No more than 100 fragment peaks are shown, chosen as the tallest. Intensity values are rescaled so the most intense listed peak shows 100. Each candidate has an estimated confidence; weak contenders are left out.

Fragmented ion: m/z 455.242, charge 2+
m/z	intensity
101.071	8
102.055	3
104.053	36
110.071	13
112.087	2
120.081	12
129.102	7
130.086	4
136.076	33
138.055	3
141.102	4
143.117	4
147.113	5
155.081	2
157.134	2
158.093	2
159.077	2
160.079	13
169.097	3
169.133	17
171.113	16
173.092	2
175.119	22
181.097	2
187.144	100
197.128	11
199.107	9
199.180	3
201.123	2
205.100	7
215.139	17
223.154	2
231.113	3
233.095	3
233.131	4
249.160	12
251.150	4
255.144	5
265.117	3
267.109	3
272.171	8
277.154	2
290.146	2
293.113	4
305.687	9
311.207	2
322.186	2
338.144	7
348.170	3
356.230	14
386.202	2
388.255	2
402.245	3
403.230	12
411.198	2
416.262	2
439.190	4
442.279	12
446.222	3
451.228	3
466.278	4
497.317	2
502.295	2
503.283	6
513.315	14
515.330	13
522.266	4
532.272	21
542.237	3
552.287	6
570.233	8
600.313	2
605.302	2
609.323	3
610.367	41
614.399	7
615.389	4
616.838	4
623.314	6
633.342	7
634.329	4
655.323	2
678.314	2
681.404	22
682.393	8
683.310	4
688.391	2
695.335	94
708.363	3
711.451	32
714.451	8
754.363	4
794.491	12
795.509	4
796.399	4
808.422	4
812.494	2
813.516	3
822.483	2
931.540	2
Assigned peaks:
m/z 175.119: y1
m/z 290.146: y2
m/z 403.230: y3
m/z 532.272: y4
m/z 695.335: y5
m/z 348.170: y5 2+
m/z 808.422: y6
m/z 215.139: b2
m/z 158.093: y1-NH3
m/z 386.202: y3-NH3
m/z 678.314: y5-NH3
m/z 197.128: b2-H2O
m/z 187.144: a2
m/z 102.055: immonium E
m/z 112.087: immonium R-NH3
m/z 136.076: immonium Y
Assignment: TLYELDR
Est. probability: 90%
Explained intensity: 37%
Bonds covered: 6 of 6
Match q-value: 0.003
Observed mass: 908.469 Da
Order taken from the database: none
Another precursor seems to contribute: LYMNAIGK (2+), giving y1 147.113, b2 277.154, y4 388.255, y5 502.295, y6 633.342, y7 796.399

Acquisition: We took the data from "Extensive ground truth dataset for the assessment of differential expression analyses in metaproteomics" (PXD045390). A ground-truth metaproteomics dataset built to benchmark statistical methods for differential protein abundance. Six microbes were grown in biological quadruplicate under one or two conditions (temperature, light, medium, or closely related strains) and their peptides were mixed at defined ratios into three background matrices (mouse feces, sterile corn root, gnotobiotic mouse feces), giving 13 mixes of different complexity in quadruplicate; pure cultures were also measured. The enzyme used for digestion was trypsin. For these measurements the instrument was Orbitrap Exploris 480 and fragmentation was done by HCD.